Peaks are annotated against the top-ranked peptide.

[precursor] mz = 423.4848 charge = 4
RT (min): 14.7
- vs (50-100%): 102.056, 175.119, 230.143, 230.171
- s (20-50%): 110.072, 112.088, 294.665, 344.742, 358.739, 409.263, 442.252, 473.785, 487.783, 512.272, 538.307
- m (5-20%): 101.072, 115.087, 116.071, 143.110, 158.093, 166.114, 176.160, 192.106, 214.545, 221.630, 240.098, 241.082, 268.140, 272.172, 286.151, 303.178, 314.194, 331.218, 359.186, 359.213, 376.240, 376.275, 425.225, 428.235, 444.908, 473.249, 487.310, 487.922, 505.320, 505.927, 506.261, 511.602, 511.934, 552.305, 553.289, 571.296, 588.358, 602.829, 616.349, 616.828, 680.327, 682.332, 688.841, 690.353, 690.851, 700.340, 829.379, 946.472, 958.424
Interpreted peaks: [(101.072, "imm Q"), (102.056, "imm E"), (112.088, "imm R-NH3"), (158.093, "y1-NH3"), (166.114, "y2^2"), (175.119, "y1"), (221.630, "y3-NH3^2"), (230.143, "y3^2"), (230.171, "tag ion"), (286.151, "y4-NH3^2"), (294.665, "y4^2"), (314.194, "y2-NH3"), (331.218, "y2"), (358.739, "b2^2"), (359.186, "y5^2"), (359.213, "b1"), (442.252, "y3-NH3"), (444.908, "y8^3"), (487.783, "b4^2"), (552.305, "b5^2"), (571.296, "y4-NH3"), (616.349, "internal K[TMT6plex]EE"), (616.828, "b6^2"), (700.340, "y5-NH3"), (829.379, "y6-NH3"), (958.424, "y7-NH3")]
Ranking:
#1 [TMT6plex]-EK[TMT6plex]EEEEQRR, near certain
Bond coverage: 7 of 8
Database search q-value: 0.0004
Protein's organism: Mus musculus
Precursor neutral mass: 1689.910 Da
Stretches of unproven order: none

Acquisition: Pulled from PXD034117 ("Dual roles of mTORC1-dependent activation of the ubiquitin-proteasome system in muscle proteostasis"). Taxonomy: Mus musculus. Recorded for this sample: material: skeletal muscle. The proteins underwent trypsin digestion. Spectra were acquired on Q Exactive HF.